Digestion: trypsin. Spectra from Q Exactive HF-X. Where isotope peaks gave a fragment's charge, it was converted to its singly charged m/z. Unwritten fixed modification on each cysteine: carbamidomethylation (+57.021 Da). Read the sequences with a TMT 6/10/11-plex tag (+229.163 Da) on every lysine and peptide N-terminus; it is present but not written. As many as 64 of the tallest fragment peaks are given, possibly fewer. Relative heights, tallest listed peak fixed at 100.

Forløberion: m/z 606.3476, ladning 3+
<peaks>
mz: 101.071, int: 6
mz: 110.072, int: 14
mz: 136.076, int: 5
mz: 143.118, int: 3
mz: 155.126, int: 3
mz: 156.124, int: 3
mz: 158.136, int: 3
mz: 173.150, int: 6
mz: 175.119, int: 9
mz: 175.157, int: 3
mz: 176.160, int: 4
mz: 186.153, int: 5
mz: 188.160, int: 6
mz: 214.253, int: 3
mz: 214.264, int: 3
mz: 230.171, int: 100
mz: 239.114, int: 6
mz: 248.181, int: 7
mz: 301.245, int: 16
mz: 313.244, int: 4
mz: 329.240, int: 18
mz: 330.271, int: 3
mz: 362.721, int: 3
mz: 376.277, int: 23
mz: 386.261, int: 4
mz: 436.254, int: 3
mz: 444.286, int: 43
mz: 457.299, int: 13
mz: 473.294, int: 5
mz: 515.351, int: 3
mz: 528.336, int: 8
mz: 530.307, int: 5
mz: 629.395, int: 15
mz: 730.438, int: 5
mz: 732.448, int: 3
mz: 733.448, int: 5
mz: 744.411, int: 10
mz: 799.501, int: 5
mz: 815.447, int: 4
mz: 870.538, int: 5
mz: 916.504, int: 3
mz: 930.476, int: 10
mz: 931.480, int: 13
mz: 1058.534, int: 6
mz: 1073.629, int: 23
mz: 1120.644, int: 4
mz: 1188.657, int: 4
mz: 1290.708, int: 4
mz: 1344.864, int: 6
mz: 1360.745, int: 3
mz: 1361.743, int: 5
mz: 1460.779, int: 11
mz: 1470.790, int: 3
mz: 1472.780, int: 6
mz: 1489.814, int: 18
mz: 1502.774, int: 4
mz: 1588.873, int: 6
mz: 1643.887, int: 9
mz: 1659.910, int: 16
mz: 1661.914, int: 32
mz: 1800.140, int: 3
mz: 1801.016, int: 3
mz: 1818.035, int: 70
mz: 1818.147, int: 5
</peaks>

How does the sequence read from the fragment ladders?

From precursor m/z 606.3476 and charge 3+, the neutral mass comes to 1816.021 Da.

Stepping through the y ions from the C-terminus, beginning from water plus a proton (19.018):
y1 376.277: +357.259 = K(+229.16)
y ion 1073.629: +697.352 = an unresolved gap
y ion 1188.657: +115.028 = D
y ion 1360.745: +172.088 = tentatively A + T, order unknown
Subtract the last y ion from the whole peptide (MH+): 456.28 = tentatively A + R, or L/I + N, or Q + V, after taking off the terminal +229.16, order unknown

Reading the b ions from the N-terminus, with a proton (1.007) as the start:
b1 329.240: +328.233 = V with the terminal +229.16
b2 457.299: +128.059 = Q
b3 528.336: +71.037 = A
b5 744.411: +216.075 = tentatively D + T, or E + S, order unknown
b6 815.447: +71.036 = A
b7 930.476: +115.029 = D
b ion 1058.534: +128.058 = tentatively Q, or A + G, order unknown

From b 528.336, y 1188.657 and the neutral mass: 101.04 = T
From b 1058.534, y 376.277 and the neutral mass: 383.22 = an unresolved gap

These singly charged ions give only part of the sequence: VQATDAD[128.058 Da][383.22 Da]K.

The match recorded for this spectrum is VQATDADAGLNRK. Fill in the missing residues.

Gap 128.058 -> AG (128.059)
Gap 383.22 -> LNR (383.228)
Calculated mass 1816.021 Da; observed 1816.021 Da.

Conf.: secure, 99%
Assigned peaks: y1 (376.277), y6 2+ (444.286), y8 (1073.629), y9 (1188.657), y11 (1360.745), b1 (329.240), b2 (457.299), b3 (528.336), b5 (744.411), b6 (815.447), b7 (930.476), b9 (1058.534), y2-NH3 (515.351), y3-NH3 (629.395), y5-NH3 (799.501), y6-NH3 (870.538), y12-H2O (1470.790), a1 (301.245), imm. Q (101.071), cleaved tag (230.171)